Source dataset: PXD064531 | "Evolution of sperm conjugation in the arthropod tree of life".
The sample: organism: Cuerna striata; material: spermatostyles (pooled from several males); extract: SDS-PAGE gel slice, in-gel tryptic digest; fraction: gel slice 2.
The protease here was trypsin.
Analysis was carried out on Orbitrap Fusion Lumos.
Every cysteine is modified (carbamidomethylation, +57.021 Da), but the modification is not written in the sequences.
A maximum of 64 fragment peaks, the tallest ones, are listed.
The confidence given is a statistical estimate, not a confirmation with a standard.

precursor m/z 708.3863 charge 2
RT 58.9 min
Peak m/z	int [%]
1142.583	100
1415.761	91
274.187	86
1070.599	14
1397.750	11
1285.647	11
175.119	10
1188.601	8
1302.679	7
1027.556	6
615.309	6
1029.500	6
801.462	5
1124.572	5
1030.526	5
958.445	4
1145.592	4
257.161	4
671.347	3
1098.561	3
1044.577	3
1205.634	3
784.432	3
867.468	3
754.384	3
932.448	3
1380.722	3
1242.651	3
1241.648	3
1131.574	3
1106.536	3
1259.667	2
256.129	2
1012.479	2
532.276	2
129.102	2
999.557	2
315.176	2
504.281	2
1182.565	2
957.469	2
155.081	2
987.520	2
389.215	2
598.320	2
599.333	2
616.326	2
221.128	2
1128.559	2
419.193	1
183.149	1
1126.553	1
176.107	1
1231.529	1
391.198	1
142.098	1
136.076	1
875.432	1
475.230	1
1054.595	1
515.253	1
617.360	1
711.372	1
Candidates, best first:
1) LPGTYLRPEDVR	near certain
Chemical formula: C63H102N18O19; Monoisotopic mass: 1414.7569 Da; Precursor error: +0.8 ppm; Intensity explained: 81%; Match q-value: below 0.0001; Protein match: NADP-dependent oxidoreductase domain-containing protein (g.36223, A0A1B6FRX0)
Peak annotations: 1142.583 -> b10; 1415.761 -> precursor; 274.187 -> y2; 1285.647 -> y11-17; 175.119 -> y1; 1188.601 -> y10-17; 1302.679 -> y11; 1027.556 -> b9; 615.309 -> y5; 801.462 -> b7; 1124.572 -> b10-18; 1030.526 -> y8-17; 257.161 -> y2-17; 1205.634 -> y10; 784.432 -> b7-17; 867.468 -> y7-17; 754.384 -> y6-17; 1242.651 -> b11 iso1; 1241.648 -> b11; 1131.574 -> y9-17; 256.129 -> int. PGT; 532.276 -> b5; 999.557 -> a9; 504.281 -> a5; 155.081 -> int. PG; 389.215 -> y3; 419.193 -> int. PGTY; 183.149 -> a2; 136.076 -> immonium Y